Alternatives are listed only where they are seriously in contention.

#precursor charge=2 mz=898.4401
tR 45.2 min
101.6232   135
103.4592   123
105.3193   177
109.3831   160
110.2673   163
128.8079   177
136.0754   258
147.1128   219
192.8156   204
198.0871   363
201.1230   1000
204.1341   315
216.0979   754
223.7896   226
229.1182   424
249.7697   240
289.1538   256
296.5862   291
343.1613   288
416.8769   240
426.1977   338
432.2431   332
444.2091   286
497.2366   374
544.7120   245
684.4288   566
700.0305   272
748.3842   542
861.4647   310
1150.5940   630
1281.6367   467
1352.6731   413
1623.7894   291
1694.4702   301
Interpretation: DINTAMSTTLNTTLDGK, probability 50% or DINTAMSTTINTTLDGK, probability 50%
Leucine and isoleucine cannot be told apart here.
Explained peaks, taking the likeliest candidate: 201.1230 [a2], 216.0979 [int(NT)], 1150.5940 [y11], 748.3842 [y7], 1281.6367 [y12], 229.1182 [b2], 1352.6731 [y13], 497.2366 [b5-18], 198.0871 [int(NT-18)], 426.1977 [b4-18], 432.2431 [y4], 204.1341 [y2], 861.4647 [y8], 343.1613 [b3], 444.2091 [b4], 147.1128 [y1]

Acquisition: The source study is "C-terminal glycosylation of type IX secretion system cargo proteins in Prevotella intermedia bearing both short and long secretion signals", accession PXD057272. The material is from Prevotella intermedia ATCC 25611 = DSM 20706. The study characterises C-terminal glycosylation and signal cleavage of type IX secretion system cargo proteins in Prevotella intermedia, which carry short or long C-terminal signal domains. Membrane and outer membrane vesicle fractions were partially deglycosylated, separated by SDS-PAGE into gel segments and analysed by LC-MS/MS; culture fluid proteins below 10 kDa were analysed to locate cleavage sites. Experimental condition: strain: ATCC 25611; medium: brain-heart infusion and tryptic soy broth with hemin, vitamin K and cysteine; time: 24 h growth. Proteins were cut into peptides with trypsin. Measurements were performed with Orbitrap Fusion Lumos as the instrument.